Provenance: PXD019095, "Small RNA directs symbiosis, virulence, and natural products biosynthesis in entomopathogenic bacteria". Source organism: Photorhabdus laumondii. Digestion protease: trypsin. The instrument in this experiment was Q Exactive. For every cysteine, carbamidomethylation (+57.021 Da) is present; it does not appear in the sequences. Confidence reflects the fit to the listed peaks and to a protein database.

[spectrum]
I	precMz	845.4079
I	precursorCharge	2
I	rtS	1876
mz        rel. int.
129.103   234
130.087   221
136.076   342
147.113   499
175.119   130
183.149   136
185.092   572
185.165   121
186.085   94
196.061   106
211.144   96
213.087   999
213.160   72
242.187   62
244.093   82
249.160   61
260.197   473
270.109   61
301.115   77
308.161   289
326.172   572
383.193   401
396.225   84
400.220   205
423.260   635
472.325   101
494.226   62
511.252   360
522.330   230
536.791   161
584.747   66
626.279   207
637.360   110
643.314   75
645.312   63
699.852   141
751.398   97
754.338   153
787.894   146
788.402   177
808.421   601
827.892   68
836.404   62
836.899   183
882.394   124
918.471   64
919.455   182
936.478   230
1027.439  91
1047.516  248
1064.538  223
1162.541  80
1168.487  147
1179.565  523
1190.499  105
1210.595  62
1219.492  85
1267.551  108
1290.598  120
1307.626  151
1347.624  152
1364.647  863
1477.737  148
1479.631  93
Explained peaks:
147.11: y1
260.20: y2
423.26: y3
522.33: y4
637.36: y5
751.40: y6
808.42: y7
936.48: y8
1064.54: y9
1179.57: y10
1307.63: y11
1364.65: y12
1477.74: y13
787.89: y14(2+)
213.09: b2
326.17: b3
383.19: b4
511.25: b5
626.28: b6
754.34: b7
882.39: b8
1168.49: b11
1267.55: b12
129.10: y1-H2O
130.09: y1-NH3
242.19: y2-H2O
918.47: y8-H2O
919.46: y8-NH3
1047.52: y9-NH3
1162.54: y10-NH3
1290.60: y11-NH3
645.31: y11-H2O(2+)
1347.62: y12-NH3
308.16: b3-H2O
494.23: b5-NH3
185.09: a2
836.40: precursor-H2O(2+)
836.90: precursor-NH3(2+)
183.15: int(PL-CO)
186.09: int(GQ)
211.14: int(PL)
244.09: int(QD)
301.12: int(GQD)
396.23: int(PLGQ)
136.08: imm. Y
788.40: y14(2+) M+1
Peptide: DPLGQDQQGNDVYLK
Match confidence: 99%
Could also be: none close
Calculated monoisotopic mass: 1688.8006 Da
Matched intensity: 87%
From protein: Aconitate hydratase (acnA, A0A6L9JSY9)
Residues: 571-585
Precursor neutral mass: 1688.801 Da